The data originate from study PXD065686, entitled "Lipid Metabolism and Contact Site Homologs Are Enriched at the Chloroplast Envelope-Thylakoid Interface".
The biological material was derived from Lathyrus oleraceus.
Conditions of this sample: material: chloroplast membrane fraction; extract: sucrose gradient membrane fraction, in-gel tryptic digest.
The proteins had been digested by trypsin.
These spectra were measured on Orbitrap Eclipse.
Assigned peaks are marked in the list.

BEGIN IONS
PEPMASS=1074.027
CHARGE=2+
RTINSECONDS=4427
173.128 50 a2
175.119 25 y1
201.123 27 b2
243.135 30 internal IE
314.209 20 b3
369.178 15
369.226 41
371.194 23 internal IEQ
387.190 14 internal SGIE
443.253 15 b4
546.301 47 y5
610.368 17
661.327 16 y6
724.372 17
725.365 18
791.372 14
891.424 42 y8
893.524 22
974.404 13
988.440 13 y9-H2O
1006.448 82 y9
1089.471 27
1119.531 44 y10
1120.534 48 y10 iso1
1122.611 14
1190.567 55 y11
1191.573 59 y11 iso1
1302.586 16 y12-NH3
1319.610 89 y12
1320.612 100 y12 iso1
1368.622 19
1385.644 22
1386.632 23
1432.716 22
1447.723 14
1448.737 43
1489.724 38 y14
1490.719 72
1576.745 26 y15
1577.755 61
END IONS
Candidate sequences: {"SIIEQSGIEAIDTEDNGTVR": "99%"}
Formula: C88H147N25O37; Calculated mass: 2146.0390 Da; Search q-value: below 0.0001; Measured neutral mass: 2146.039 Da; Order not fixed by the main ion series: S1-I2, G7-I8, T13-E14, N16-V19